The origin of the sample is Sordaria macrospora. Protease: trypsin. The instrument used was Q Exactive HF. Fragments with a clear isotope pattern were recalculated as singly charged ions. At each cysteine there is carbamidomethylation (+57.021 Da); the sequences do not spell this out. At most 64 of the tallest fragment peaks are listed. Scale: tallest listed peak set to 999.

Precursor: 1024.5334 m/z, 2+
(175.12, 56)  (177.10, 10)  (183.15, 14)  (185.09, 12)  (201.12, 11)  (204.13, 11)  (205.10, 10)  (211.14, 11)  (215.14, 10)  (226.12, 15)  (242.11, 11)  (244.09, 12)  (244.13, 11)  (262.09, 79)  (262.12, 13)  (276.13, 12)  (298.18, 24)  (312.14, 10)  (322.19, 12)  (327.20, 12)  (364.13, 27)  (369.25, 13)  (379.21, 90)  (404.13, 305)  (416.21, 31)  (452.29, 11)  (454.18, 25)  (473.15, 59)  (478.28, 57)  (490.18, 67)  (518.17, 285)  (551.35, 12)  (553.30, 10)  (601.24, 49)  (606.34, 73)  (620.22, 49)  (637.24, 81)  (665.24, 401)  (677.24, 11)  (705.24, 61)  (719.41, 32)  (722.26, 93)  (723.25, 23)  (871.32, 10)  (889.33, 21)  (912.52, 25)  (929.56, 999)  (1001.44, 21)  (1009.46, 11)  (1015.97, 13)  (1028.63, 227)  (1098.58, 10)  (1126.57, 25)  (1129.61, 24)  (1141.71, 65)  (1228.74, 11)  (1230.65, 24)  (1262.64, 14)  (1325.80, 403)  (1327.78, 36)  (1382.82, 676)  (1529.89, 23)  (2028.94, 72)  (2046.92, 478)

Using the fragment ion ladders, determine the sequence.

The precursor sits at m/z 1024.5334 with charge 2+, so the neutral mass is 2047.052 Da.

Stepping through the y ions from the C-terminus, beginning from water plus a proton (19.018):
y1 175.12: +156.10 = R
y2 322.19: +147.07 = F
y3 379.21: +57.02 = G
y4 478.28: +99.07 = V
y5 606.34: +128.06 = Q
y6 719.41: +113.07 = L/I
y8 929.56: +210.15 = maybe L/I + P; order not shown
y9 1028.63: +99.07 = V
y10 1141.71: +113.08 = L/I
y11 1228.74: +87.03 = S
y12 1325.80: +97.06 = P
y13 1382.82: +57.02 = G
y14 1529.89: +147.07 = F
Gap from the last y ion to MH+: 518.17 = unidentified residues

Sequence with mass gaps: [518.17 Da]FGPSLV[210.15 Da]LQVGFR. L stands for leucine or isoleucine, which have the same mass.

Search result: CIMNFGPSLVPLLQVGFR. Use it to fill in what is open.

C(+57.02)IMN weighs 518.198, for the gap of 518.17.
PL weighs 210.137, for the gap of 210.15.
Whole peptide: calculated 2047.075 Da, measured 2047.052.

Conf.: 0.90
Fragment assignments: y1 175.12, y2 322.19, y3 379.21, y4 478.28, y5 606.34, y6 719.41, y8 929.56, y9 1028.63, y10 1141.71, y11 1228.74, y12 1325.80, y13 1382.82, y14 1529.89, y8-NH3 912.52, int FG-CO 177.10, int PL-CO 183.15, int PS 185.09, int SL 201.12, int FG 205.10, int PL 211.14, int GPS 242.11, int NF 262.12, int PSL 298.18, int PLLQ 452.29, int PLLQV 551.35